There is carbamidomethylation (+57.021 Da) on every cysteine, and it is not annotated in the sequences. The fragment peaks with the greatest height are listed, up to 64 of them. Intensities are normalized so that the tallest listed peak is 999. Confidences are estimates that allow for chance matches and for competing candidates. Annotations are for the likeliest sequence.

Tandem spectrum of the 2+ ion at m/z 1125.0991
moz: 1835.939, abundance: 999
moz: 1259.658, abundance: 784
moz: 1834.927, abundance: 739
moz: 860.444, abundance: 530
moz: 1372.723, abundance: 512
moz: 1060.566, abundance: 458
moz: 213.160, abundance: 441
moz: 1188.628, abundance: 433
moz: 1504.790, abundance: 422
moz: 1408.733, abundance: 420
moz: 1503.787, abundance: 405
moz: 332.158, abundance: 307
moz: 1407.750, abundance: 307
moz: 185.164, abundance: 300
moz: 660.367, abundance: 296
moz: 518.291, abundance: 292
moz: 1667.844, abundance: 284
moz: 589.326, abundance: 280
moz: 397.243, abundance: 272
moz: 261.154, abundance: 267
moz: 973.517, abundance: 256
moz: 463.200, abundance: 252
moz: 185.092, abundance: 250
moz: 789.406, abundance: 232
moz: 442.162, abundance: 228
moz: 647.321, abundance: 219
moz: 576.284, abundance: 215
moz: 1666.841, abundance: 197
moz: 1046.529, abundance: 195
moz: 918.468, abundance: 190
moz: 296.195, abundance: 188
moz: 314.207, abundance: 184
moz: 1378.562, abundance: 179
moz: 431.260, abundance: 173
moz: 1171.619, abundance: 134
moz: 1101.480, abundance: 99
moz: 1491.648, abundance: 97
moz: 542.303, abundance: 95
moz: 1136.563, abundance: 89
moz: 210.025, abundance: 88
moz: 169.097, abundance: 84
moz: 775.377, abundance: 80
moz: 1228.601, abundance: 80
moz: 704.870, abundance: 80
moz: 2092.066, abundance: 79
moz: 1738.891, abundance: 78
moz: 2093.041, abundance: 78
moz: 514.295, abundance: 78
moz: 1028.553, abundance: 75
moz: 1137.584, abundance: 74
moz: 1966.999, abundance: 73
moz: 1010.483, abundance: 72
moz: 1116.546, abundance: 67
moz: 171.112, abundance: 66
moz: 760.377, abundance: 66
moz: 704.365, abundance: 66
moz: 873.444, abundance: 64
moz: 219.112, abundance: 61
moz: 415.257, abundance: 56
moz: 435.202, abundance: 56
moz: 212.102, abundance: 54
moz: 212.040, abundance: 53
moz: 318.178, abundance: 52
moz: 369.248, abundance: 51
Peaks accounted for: 169.097 PA internal | 171.112 GI internal | 185.164 a2 | 213.160 b2 | 261.154 y2 | 296.195 b3-H2O | 314.207 b3 | 332.158 PAY internal | 397.243 b4-H2O | 415.257 b4 | 431.260 y4 | 463.200 PAYM internal | 518.291 y5 | 576.284 PAYML internal | 589.326 y6 | 647.321 PAYMLA internal | 660.367 y7 | 789.406 y8 | 860.444 y9 | 973.517 y10 | 1060.566 y11 | 1171.619 b11-H2O | 1188.628 y12 | 1259.658 y13 | 1372.723 y14 | 1503.787 y15 | 1504.790 y15 isotope | 1666.841 y16 | 1667.844 y16 isotope | 1834.927 y18 | 1835.939 y18 isotope
Proposed peptide: LVTTPAYMLAQSIAEAASGINK
Match confidence: 0.99
Modified residues: none
Elemental formula: C99H165N25O32S
Backbone bonds with an ion: 17 of 21
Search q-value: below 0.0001
From protein: Glyoxalase (PA5245, Q9HTU9)
Protein positions: 187-208
Species: Pseudomonas aeruginosa
Stretches of unproven order: L1-V2, P5-A6, G19-I20, N21-K22

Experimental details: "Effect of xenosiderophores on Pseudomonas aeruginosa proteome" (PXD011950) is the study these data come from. Sample organism: Pseudomonas aeruginosa PAO1. Experimental condition: strain: PAO1; material: cell lysate; medium: iron-starvation medium. For digestion, trypsin was used. MS/MS acquired on Q Exactive.